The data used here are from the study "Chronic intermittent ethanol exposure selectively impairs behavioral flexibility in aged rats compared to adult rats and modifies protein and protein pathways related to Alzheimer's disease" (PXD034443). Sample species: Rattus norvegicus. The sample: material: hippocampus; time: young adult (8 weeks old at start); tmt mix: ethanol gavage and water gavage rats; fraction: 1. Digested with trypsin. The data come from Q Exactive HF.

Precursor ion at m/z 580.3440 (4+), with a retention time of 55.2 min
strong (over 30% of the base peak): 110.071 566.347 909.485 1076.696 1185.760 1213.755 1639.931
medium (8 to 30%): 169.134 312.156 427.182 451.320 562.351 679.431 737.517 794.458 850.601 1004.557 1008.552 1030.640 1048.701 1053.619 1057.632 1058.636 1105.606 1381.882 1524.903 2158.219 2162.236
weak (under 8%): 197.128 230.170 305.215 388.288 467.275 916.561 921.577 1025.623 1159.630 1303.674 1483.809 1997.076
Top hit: [TMTpro]-K[TMTpro]LPEHPVDDIDK[TMTpro]
Conf.: 99%
Intensity explained: 78%
Backbone bonds with an ion: 10 of 11
Neutral mass: 2317.347 Da
Order taken from the database: P3-E4
Matched peaks: 1213.755: b5; 1076.696: b4; 1185.760: a5; 110.071: imm. H; 909.485: y5; 566.347: y2; 1639.931: b9; 451.320: y1; 850.601: b2; 169.134: int PV-CO; 1105.606: y7; 427.182: int PVDD; 679.431: y3; 794.458: y4; 1048.701: a4; 1524.903: b8; 737.517: b1; 1008.552: y6; 312.156: int PVD; 305.215: intact tag; 197.128: int PV